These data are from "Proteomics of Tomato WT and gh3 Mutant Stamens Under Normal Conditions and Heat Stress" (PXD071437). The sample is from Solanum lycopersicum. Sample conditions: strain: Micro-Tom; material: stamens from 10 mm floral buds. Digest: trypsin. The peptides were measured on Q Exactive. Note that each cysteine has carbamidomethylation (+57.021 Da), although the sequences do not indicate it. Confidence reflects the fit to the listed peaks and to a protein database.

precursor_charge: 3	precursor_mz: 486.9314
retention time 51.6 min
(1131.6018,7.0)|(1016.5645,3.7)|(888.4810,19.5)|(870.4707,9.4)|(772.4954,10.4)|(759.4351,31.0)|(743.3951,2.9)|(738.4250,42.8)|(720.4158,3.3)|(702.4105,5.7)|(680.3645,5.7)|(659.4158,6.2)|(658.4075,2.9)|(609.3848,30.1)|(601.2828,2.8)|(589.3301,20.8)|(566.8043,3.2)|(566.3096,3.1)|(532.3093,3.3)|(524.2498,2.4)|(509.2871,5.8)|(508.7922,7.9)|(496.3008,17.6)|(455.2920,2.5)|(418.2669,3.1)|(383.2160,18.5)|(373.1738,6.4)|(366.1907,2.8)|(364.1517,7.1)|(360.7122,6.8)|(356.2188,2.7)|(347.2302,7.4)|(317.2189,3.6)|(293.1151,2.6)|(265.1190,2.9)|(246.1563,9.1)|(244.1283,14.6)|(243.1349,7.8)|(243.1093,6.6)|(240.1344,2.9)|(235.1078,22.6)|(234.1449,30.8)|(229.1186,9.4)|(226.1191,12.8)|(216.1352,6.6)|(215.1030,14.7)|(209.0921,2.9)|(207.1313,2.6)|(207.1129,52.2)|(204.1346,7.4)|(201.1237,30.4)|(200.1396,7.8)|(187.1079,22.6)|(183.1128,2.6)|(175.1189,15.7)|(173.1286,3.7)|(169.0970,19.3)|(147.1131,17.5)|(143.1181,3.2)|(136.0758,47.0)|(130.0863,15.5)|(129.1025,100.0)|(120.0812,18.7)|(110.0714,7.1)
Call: VDIDKEGLGNALSK, 99%
Chemical formula: C62H107N17O23
Theoretical neutral mass: 1457.7726 Da
Error: -0.1 ppm
Share of listed intensity explained: 45%
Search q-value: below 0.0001
From protein: Thioredoxin domain-containing protein (A0A3Q7F0V4)
Precursor neutral mass: 1457.772 Da
Assigned peaks: {"129.1025": "y1-H2O", "130.0863": "y1-NH3", "147.1131": "y1", "187.1079": "a2", "201.1237": "y4-NH3^2", "215.1030": "b2", "216.1352": "y2-H2O", "234.1449": "y2", "243.1093": "int. GNA", "347.2302": "y3", "373.1738": "int. DKE", "418.2669": "y4", "508.7922": "y10^2", "532.3093": "y5", "566.3096": "y11^2", "589.3301": "y6", "680.3645": "y13^2", "702.4105": "y7", "759.4351": "y8", "888.4810": "y9", "1016.5645": "y10", "1131.6018": "y11"}